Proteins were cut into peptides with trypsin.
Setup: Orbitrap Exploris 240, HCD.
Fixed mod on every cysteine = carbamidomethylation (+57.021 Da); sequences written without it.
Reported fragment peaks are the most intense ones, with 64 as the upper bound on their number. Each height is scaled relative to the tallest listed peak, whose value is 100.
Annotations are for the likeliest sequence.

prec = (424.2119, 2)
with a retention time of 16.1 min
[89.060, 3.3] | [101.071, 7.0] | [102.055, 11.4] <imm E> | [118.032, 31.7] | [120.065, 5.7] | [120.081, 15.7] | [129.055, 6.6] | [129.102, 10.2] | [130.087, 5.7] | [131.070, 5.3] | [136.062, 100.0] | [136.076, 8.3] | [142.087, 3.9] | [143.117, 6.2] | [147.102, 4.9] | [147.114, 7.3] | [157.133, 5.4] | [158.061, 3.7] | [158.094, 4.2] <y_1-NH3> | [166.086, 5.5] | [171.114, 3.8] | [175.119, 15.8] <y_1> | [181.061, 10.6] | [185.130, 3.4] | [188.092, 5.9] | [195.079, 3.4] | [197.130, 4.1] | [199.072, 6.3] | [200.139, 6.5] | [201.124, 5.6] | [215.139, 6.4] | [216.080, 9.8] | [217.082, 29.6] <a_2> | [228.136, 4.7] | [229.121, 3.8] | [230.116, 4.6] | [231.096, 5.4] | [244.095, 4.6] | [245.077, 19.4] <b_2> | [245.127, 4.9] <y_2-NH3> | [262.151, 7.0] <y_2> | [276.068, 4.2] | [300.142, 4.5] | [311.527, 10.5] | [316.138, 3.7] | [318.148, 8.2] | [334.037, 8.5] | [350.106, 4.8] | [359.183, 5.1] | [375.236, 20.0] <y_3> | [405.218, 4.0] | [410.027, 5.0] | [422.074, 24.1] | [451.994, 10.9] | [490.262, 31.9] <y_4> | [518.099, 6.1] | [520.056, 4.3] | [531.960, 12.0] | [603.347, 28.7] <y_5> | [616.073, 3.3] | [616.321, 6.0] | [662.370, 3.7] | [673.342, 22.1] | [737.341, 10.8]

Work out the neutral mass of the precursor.
846.409 Da [(m/z − 1.00728) × 2].

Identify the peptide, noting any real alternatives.
1. DEIDISR: 95%

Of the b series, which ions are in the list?
b2.

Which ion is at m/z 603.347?
The ion y_5 gives the peak at m/z 603.347; it corresponds to the last 5 residues (IDISR), charge 1+.